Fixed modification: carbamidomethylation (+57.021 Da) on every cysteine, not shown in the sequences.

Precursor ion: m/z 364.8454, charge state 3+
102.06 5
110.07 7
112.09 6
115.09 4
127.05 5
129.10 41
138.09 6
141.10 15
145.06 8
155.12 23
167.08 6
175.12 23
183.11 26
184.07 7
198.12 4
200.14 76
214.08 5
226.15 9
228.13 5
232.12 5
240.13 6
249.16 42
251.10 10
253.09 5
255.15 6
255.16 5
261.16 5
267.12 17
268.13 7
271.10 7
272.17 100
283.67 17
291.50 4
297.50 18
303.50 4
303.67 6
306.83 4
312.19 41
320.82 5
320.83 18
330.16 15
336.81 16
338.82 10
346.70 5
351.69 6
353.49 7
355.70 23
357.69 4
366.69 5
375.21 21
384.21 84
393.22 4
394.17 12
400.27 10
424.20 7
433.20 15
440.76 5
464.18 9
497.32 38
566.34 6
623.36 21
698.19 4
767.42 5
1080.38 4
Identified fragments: none made
Sequence: no reliable match

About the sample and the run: Organism of origin: Homo sapiens. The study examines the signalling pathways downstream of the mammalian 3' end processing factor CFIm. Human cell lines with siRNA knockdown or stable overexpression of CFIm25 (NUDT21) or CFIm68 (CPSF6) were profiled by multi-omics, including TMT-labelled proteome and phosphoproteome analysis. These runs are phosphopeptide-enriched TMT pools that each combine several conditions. Experimental condition: material: cultured cells (cell line). Tandem mass spectra were obtained on Q Exactive HF.